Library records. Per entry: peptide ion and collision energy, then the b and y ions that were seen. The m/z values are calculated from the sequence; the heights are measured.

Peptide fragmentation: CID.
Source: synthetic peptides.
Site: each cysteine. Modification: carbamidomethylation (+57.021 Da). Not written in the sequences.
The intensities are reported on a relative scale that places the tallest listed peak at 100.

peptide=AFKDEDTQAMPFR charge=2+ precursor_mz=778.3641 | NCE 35
219.11[1] b2; 322.19[1] y2; 347.21[2] b3
375.19[7] y6^2+; 404.18[1] b7^2+; 419.24[100] y3
425.72[1] y7^2+; 462.23[17] b4; 468.21[2] b8^2+
503.73[1] b9^2+; 550.28[38] y4; 569.25[1] b10^2+
591.28[10] b5; 621.32[27] y5; 669.31[88] y11^2+
691.31[2] b12^2+; 706.30[47] b6; 742.85[12] y12^2+
749.38[19] y6; 807.35[4] b7; 850.42[66] y7
935.41[9] b8; 965.45[29] y8; 1006.45[17] b9
1094.49[37] y9; 1137.49[71] b10; 1209.52[59] y10
1234.54[1] b11; 1337.62[6] y11; 1381.61[4] b12
1484.68[1] y12

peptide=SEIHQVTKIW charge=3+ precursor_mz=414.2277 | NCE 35
205.10[4] y1; 217.08[16] b2; 234.12[1] b4^2+
274.17[1] y4^2+; 298.15[1] b5^2+; 318.18[1] y2
323.70[1] y5^2+; 330.17[1] b3; 347.68[1] b6^2+
387.73[2] y6^2+; 398.20[2] b7^2+; 446.28[1] y3
456.26[4] y7^2+; 462.25[1] b8^2+; 467.22[1] b4
512.80[100] y8^2+; 518.79[6] b9^2+; 547.32[3] y4
577.32[4] y9^2+; 595.28[1] b5; 646.39[1] y5
694.35[1] b6; 774.45[2] y6; 795.40[1] b7
923.49[1] b8

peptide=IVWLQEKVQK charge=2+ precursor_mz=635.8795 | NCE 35
213.16[3] b2; 275.17[3] y2; 316.19[1] y5^2+
374.24[8] y3; 380.22[1] y6^2+; 399.24[12] b3
436.76[3] y7^2+; 449.26[1] b7^2+; 498.80[1] b8^2+
502.33[12] y4; 512.32[7] b4; 529.80[100] y8^2+
562.83[2] b9^2+; 579.34[15] y9^2+; 631.38[1] y5
640.38[1] b5; 759.44[25] y6; 769.42[7] b6
872.52[21] y7; 897.52[4] b7; 996.59[11] b8
1058.60[24] y8; 1124.65[16] b9; 1157.67[1] y9

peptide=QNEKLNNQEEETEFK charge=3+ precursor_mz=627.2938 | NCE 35
212.12[1] y3^2+; 243.11[5] b2; 294.18[67] y2
327.16[4] y5^2+; 364.19[1] b6^2+; 372.15[7] b3
391.68[3] y6^2+; 421.21[12] b7^2+; 423.22[9] y3
456.20[3] y7^2+; 485.24[12] b8^2+; 500.25[1] b4
520.23[12] y8^2+; 524.27[43] y4; 549.76[15] b9^2+
577.25[30] y9^2+; 613.33[4] b5; 614.28[4] b10^2+
634.28[2] y10^2+; 653.31[44] y5; 678.80[1] b11^2+
690.82[10] y11^2+; 727.37[9] b6; 729.33[9] b12^2+
754.86[22] y12^2+; 782.36[100] y6; 793.85[8] b13^2+
819.39[41] y13^2+; 841.42[5] b7; 867.38[10] b14^2+
876.41[17] y14^2+; 911.40[85] y7; 969.47[1] b8
1039.46[8] y8; 1098.52[1] b9; 1153.50[4] y9
1227.56[1] b10; 1267.54[1] y10

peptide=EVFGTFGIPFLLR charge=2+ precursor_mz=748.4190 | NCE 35
229.12[1] b2; 288.20[3] y2; 376.19[1] b3
401.29[2] y3; 408.26[1] y7^2+; 433.21[1] b4
481.79[1] y8^2+; 532.32[1] y9^2+; 534.26[4] b5
548.36[1] y4; 560.83[1] y10^2+; 634.36[17] y11^2+
645.41[100] y5; 681.32[7] b6; 738.35[3] b7
758.49[8] y6; 815.51[40] y7; 851.43[26] b8
948.48[1] b9; 962.58[26] y8; 1063.63[6] y9
1095.55[1] b10; 1120.65[9] y10; 1208.64[2] b11
1267.72[4] y11; 1321.72[1] b12; 1366.79[1] y12

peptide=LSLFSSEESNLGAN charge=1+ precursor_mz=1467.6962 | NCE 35
893.43[8] b8; 1094.50[17] b10; 1154.50[7] y11
1207.58[100] b11; 1264.61[21] b12; 1335.64[71] b13

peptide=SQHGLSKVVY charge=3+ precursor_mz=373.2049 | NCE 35
177.08[1] b3^2+; 182.08[55] y1; 205.59[1] b4^2+
216.10[4] b2; 254.66[1] y4^2+; 262.13[15] b5^2+
281.15[4] y2; 298.18[6] y5^2+; 305.65[1] b6^2+
354.72[4] y6^2+; 369.70[1] b7^2+; 380.22[1] y3
410.18[11] b4; 419.23[29] b8^2+; 451.76[16] y8^2+
468.77[100] b9^2+; 508.31[6] y4; 515.79[3] y9^2+
523.26[6] b5; 595.34[26] y5; 610.29[3] b6
708.43[1] y6; 738.39[2] b7; 765.45[1] y7
837.46[2] b8

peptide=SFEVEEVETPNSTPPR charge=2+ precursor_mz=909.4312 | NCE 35
272.17[1] y2; 364.15[2] b3; 369.22[67] y3
435.23[1] y8^2+; 463.22[4] b4; 470.27[6] y4
549.28[1] y10^2+; 557.30[5] y5; 592.26[5] b5
613.80[1] y11^2+; 671.35[2] y6; 678.33[1] y12^2+
721.30[10] b6; 727.86[2] y13^2+; 768.40[100] y7
792.38[5] y14^2+; 820.37[30] b7; 869.45[80] y8
949.41[37] b8; 998.49[61] y9; 1050.46[58] b9
1097.56[17] y10; 1147.52[1] b10; 1226.60[13] y11
1261.56[4] b11; 1348.59[7] b12; 1355.64[11] y12
1449.64[85] b13; 1454.71[2] y13; 1546.69[1] b14
1583.75[1] y14; 1643.74[1] b15

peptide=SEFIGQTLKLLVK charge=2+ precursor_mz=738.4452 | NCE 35
217.08[5] b2; 246.18[5] y2; 357.27[1] y6^2+
359.27[6] y3; 364.15[27] b3; 407.79[1] y7^2+
471.82[1] y8^2+; 472.35[12] y4; 477.23[6] b4
500.33[14] y9^2+; 502.77[2] b9^2+; 534.26[2] b5
556.87[24] y10^2+; 559.32[3] b10^2+; 600.44[12] y5
615.86[3] b11^2+; 630.41[79] y11^2+; 662.31[4] b6
665.39[2] b12^2+; 694.93[5] y12^2+; 713.53[11] y6
763.36[3] b7; 814.58[25] y7; 876.45[6] b8
942.63[15] y8; 999.66[100] y9; 1004.54[5] b9
1112.74[18] y10; 1117.63[18] b10; 1230.71[25] b11
1259.81[6] y11; 1329.78[23] b12